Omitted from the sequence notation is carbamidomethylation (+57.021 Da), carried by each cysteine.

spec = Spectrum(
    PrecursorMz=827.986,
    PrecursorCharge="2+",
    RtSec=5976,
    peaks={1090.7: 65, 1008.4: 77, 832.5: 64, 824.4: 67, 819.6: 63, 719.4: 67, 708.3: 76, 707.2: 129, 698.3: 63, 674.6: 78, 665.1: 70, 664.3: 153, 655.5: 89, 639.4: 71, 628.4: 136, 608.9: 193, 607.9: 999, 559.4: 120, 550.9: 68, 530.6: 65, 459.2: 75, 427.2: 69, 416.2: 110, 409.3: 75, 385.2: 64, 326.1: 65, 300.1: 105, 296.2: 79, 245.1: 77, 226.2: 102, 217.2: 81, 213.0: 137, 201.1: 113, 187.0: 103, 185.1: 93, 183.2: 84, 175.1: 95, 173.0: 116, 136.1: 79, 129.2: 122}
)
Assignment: KNPLLQEIFLNAVR (prob. 90%)
Modifications: none | Chemical formula: C76H127N21O20 | Monoisotopic mass: 1653.9566 Da | Bonds covered: 5 of 13 | Source protein: RNA-binding protein Hfq (hfq, A0ABU5LL07) | Precursor neutral mass: 1653.957 Da | Order taken from the database: K1-N2, P3-E7, F9-L10, N11-V13
Ion assignments: 707.2 y12++, 226.2 b2-NH3, 175.1 y1, 459.2 y4, 719.4 y6, 832.5 y7

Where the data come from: The study covers Rhizobium sp. Leaf68 and Sphingomonas sp. Leaf257. Digestion was done with trypsin. MS/MS on Orbitrap Fusion, fragmentation by HCD. Fragment tolerance: 0.5 m/z.